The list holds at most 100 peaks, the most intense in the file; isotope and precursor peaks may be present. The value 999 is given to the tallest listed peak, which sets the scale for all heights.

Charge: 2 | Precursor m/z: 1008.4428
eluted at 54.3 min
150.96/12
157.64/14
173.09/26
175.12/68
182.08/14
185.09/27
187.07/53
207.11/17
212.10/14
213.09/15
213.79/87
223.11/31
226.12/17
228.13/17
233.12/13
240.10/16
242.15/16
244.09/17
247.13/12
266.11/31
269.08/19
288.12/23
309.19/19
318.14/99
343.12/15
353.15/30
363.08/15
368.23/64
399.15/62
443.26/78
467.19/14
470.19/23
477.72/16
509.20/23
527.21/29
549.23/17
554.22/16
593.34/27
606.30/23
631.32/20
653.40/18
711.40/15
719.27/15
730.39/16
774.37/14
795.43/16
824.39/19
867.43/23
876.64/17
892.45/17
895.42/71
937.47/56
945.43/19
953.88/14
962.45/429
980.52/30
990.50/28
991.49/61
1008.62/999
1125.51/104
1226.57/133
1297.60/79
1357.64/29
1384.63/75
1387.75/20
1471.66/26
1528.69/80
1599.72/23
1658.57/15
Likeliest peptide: ETADAGSSATYPMQC(cam)SALR
How sure: 99%
Mods: carbamidomethylation on C15
Calculated mass: 2014.8724 Da
Cleavages seen: 10 of 18
Source protein: Eukaryotic translation initiation factor 5A-1 (HYP2, P23301)
Position in protein: 9-27
Specificity: one end was not made by the enzyme
Stretches of unproven order: E1-D4, P12-Q14, C15-L18
Identified fragments: 173.09 [int(TA)]; 175.12 [y1]; 187.07 [int(AD)]; 213.09 [b2-H2O]; 244.09 [int(DAG)]; 288.12 [int(TAD)]; 399.15 [b4-H2O]; 470.19 [b5-H2O]; 527.21 [b6-H2O]; 606.30 [y5]; 945.43 [y8-NH3]; 962.45 [y8]; 1125.51 [y9]; 1226.57 [y10]; 1297.60 [y11]; 1384.63 [y12]; 1471.66 [y13]; 1528.69 [y14]; 1599.72 [y15]

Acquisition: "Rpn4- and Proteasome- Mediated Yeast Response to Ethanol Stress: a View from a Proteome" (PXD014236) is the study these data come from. Sample from Saccharomyces cerevisiae. Sample details: medium: YPD. Enzyme used for proteolysis: trypsin. The mass spectrometer used for acquisition was Q Exactive HF.